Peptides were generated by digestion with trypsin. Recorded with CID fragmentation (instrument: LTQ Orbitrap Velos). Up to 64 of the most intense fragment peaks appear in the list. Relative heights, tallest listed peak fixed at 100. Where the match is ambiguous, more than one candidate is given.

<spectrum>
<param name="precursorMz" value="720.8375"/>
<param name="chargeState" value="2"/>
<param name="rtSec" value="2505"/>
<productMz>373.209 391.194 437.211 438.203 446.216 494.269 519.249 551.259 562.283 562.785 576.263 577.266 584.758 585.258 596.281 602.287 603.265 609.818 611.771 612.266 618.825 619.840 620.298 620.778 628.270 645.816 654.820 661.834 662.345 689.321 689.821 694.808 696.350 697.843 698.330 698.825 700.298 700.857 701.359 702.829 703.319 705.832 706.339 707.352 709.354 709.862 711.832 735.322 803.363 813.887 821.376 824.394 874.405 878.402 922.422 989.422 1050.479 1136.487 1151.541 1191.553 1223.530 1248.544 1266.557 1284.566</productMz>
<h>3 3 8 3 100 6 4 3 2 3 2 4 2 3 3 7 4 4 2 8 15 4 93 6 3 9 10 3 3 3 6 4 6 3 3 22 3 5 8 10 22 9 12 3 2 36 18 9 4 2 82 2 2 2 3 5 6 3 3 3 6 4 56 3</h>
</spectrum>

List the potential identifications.
SLSFDRDTQTDR
Estimated confidence: 99%
Also possible: none

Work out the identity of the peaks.
  391.194 y3
  437.211 y7-H2O 2+
  446.216 y7 2+
  519.249 y4
  576.263 b10 2+
  577.266 y9 2+
  602.287 y5-H2O
  603.265 y5-NH3
  611.771 y10-H2O 2+
  612.266 y10-NH3 2+
  620.298 y5
  620.778 y10 2+
  689.321 b6-NH3
  711.832 prec-H2O 2+
  735.322 y6
  803.363 b7-H2O
  821.376 b7
  874.405 y7-NH3
  922.422 b8
  989.422 y8-NH3
  1050.479 b9
  1136.487 y9-NH3
  1223.530 y10-NH3
  1248.544 b11-H2O
  1266.557 b11

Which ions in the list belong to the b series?
b7, b8, b9, b10 and b11.

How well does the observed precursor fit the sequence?
With a calculated m/z of 720.8393, the error comes to -2.5 ppm.